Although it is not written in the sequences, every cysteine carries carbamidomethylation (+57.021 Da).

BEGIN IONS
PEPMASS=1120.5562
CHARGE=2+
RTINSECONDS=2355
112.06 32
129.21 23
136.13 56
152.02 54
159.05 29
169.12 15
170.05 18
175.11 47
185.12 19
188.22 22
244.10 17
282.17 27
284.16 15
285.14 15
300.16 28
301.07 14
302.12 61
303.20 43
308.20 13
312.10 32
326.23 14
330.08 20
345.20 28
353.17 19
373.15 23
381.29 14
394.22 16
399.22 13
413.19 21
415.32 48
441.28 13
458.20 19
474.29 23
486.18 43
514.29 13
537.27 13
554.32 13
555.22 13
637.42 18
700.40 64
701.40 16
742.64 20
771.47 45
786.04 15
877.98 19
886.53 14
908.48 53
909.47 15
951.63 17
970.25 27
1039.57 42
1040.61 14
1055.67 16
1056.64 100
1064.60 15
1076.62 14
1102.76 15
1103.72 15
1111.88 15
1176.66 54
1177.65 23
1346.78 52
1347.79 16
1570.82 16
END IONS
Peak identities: 175.11 y1, 284.16 b2-H2O, 285.14 b2-NH3, 302.12 b2, 345.20 y3, 415.32 b3, 458.20 a4, 474.29 y4, 486.18 b4, 700.40 y6, 701.40 y6 isotope, 742.64 y13 2+, 771.47 y7, 786.04 y14 2+, 877.98 y16 2+, 908.48 y8, 909.47 y8 isotope, 951.63 b9, 970.25 y18 2+, 1039.57 y9, 1040.61 y9 isotope, 1064.60 b10, 1111.88 p-H2O 2+, 1176.66 y10, 1177.65 y10 isotope, 1346.78 y12, 1347.79 y12 isotope, 1570.82 y14
ID: WDLAIASHGIHMHAPEEGLR (prob. 99%)
Share of listed intensity explained: 50% | Cleavages seen: 15 of 19 | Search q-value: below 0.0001 | Protein match: Cytochrome c-552 (nrfA, P0ABL0) | Organism: Escherichia coli | Precursor neutral mass: 2239.098 Da | Order not fixed by the main ion series: W1-D2, I5-A6, P15-E16, G18-L19

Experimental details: The sample derives from Escherichia coli. Clinical Escherichia coli and Klebsiella pneumoniae isolates were profiled by whole genome sequencing, broth microdilution susceptibility testing and shotgun proteomics to see which antimicrobial resistance proteins can be detected by LC-MS/MS and explain resistance to beta-lactams, aminoglycosides and fluoroquinolones. Protein abundances, including porins, were compared between resistant and susceptible isolates. Experimental condition: material: cell pellet; medium: Mueller-Hinton II broth; time: overnight culture. Digestion enzyme: trypsin. Setup: Orbitrap Fusion Lumos, HCD. The fragment scans are low resolution (about ±0.5 m/z).